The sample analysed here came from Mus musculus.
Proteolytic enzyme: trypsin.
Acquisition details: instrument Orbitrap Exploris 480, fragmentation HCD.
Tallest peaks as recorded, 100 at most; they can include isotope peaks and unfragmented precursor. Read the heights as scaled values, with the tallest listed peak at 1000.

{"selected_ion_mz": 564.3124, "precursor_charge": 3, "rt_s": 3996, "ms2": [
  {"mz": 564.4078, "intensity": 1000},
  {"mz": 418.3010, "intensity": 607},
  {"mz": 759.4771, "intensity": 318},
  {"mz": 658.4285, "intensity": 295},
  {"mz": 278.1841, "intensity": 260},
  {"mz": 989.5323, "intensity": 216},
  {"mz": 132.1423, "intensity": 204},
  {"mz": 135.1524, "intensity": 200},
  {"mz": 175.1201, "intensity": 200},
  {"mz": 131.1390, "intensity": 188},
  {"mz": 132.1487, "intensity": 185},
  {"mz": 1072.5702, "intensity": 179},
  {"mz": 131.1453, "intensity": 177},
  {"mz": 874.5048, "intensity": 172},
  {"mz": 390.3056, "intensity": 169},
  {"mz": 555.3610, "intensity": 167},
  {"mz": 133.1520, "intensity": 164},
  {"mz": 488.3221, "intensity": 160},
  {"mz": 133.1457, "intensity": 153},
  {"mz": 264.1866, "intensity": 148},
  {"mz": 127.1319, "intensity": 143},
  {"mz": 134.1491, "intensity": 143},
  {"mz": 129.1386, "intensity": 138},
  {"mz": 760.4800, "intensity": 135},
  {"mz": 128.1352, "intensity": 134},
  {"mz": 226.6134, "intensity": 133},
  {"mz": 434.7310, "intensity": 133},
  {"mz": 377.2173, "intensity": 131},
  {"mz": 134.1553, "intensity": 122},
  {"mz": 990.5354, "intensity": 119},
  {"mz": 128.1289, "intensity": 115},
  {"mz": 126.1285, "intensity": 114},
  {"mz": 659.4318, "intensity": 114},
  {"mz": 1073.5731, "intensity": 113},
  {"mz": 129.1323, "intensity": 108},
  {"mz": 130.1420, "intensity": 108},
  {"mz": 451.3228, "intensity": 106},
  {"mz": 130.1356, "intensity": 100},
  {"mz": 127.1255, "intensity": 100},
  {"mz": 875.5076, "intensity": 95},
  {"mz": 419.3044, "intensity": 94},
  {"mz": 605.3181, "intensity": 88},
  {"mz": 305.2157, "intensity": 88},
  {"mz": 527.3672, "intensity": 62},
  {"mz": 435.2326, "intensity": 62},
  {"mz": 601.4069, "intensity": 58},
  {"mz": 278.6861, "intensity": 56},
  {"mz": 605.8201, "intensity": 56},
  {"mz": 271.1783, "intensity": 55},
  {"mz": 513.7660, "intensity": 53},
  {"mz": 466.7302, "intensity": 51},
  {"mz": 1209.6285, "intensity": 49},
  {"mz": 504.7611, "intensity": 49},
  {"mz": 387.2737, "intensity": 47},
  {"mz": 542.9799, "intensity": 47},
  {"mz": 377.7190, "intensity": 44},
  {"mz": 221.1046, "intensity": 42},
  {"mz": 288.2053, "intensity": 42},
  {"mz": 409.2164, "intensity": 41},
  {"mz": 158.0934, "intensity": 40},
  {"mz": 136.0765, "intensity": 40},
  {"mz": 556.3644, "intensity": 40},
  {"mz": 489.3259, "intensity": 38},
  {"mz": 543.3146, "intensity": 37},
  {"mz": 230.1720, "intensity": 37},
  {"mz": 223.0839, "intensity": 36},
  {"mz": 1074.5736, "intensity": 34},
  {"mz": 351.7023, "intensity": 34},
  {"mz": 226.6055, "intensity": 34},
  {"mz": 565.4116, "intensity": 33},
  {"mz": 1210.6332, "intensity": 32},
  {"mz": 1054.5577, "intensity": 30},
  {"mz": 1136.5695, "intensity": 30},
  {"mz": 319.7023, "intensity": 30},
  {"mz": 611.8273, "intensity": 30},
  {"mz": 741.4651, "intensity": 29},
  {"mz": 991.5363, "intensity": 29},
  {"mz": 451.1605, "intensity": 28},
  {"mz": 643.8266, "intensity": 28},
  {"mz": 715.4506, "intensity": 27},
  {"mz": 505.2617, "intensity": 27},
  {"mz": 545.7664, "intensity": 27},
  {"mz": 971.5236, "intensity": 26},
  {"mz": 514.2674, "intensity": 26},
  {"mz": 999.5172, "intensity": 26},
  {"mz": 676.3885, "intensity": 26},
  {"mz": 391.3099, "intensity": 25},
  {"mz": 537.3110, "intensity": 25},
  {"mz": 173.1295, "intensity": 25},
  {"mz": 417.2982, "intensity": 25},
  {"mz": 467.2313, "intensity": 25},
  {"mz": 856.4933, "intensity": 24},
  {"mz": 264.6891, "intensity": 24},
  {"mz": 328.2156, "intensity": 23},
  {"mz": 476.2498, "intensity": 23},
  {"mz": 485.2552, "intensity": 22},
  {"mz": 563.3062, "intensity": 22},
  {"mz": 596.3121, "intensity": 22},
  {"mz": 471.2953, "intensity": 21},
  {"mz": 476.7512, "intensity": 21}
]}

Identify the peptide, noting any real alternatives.
[TMTpro]-IHM[Oxidation]DDTGLTVLR (almost certain)

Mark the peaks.
418.3010  b(1)
759.4771  y(7)
658.4285  y(6)
278.1841  b(2)(2+)
989.5323  y(9)
132.1423  reporter ion
135.1524  reporter ion
175.1201  y(1)
131.1390  reporter ion
132.1487  reporter ion
1072.5702  y(10)-CH4SO
131.1453  reporter ion
874.5048  y(8)
390.3056  a(1)
555.3610  b(2)
133.1520  reporter ion
488.3221  y(4)
133.1457  reporter ion
127.1319  reporter ion
134.1491  reporter ion
129.1386  reporter ion
760.4800  y(7)+i
128.1352  reporter ion
134.1553  reporter ion
990.5354  y(9)+i
128.1289  reporter ion
126.1285  reporter ion
659.4318  y(6)+i
1073.5731  y(10)-CH4SO+i
129.1323  reporter ion
130.1420  reporter ion
130.1356  reporter ion
127.1255  reporter ion
875.5076  y(8)+i
419.3044  b(1)+i
305.2157  cleaved tag
527.3672  a(2)
601.4069  y(5)
278.6861  b(2)(2+)+i
271.1783  y(2)-NH3
466.7302  b(5)(2+)
1209.6285  y(11)-CH4SO
387.2737  y(3)
542.9799  parent-CH4SO(3+)
288.2053  y(2)
409.2164  b(4)(2+)
158.0934  y(1)-NH3
556.3644  b(2)+i
489.3259  y(4)+i
543.3146  parent-CH4SO(3+)+i
1074.5736  y(10)-CH4SO+2i
351.7023  b(3)(2+)
1210.6332  y(11)-CH4SO+i
1136.5695  y(10)
741.4651  y(7)-H2O
991.5363  y(9)+2i
643.8266  b(9)-H2O(2+)
545.7664  b(7)(2+)
971.5236  y(9)-H2O
391.3099  a(1)+i
467.2313  b(5)(2+)+i
856.4933  y(8)-H2O
471.2953  y(4)-NH3

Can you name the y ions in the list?
y1, y2, y3, y4, y5, y6, y7, y8, y9 and y10.

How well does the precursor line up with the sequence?
Error +6.5 ppm vs. calculated m/z 564.3088.

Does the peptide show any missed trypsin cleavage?
No, none.

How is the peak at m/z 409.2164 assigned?
The peak at m/z 409.2164 is the ion b(4)(2+), which here means the first 4 residues (IHMD), charge 2+.